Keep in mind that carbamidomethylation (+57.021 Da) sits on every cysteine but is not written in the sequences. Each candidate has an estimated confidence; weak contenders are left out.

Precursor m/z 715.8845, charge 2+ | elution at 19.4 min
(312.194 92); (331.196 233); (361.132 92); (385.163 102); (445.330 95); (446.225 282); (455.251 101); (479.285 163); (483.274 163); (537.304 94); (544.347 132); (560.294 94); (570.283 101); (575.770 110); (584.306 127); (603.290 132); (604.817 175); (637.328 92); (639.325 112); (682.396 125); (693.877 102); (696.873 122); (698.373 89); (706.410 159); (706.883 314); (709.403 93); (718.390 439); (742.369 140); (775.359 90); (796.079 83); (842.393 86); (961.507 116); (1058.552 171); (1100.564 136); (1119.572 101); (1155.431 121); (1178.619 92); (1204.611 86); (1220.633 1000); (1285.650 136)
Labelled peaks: {"331.196": "y3 +PSK", "446.225": "y4 +D", "1119.572": "y9", "560.294": "y9++", "1220.633": "y10 +T", "312.194": "b3 +PIT", "1100.564": "b9", "584.306": "y5-H2O", "842.393": "y7-NH3", "682.396": "b6-H2O", "706.883": "parent-H2O++"}
Best candidate: PITIFQERDPSK
Chance of being right: 0.40

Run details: Source organism: Homo sapiens. Proteins were subjected to digestion with trypsin. Analysis was carried out on maXis.